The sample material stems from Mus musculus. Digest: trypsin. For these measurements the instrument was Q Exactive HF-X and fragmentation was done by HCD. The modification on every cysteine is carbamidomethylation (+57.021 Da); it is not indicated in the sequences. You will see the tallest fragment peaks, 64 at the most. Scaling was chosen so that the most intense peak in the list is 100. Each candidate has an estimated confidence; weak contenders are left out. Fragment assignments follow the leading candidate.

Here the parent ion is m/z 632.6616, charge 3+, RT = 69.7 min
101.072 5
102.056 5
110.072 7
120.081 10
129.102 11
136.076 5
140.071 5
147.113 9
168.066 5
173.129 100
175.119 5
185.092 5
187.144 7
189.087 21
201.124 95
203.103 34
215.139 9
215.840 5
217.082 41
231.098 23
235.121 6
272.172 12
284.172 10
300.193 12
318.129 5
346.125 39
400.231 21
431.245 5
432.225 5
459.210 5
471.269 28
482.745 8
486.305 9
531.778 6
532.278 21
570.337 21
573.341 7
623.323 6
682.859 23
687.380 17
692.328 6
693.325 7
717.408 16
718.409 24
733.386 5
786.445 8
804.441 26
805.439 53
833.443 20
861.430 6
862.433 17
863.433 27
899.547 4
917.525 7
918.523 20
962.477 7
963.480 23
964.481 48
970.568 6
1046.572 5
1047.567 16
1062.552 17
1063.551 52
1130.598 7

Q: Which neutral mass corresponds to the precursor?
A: A neutral mass of 1894.963 Da follows from (m/z − 1.00728) × 3.

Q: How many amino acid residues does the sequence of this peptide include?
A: The peptide is 17 residues long.

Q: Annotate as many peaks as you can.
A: 175.119 is y1 +R | 486.305 is y4 +PLT | 573.341 is y5 +S | 687.380 is y6 +N | 786.445 is y7 +V | 899.547 is y8 +L | 970.568 is y9 +A | 1130.598 is y10 +C | 682.859 is y12++ +PH | 733.386 is y13++ +T | 833.443 is y15++ +SL | 231.098 is b2 +TE | 318.129 is b3 +S | 861.430 is b16++ | 203.103 is a2 | 102.056 is immonium E | 110.072 is immonium H

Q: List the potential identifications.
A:
* TESLTPHCALVNSPLTR (confident, 99%)

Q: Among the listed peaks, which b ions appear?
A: b2, b3 and b16.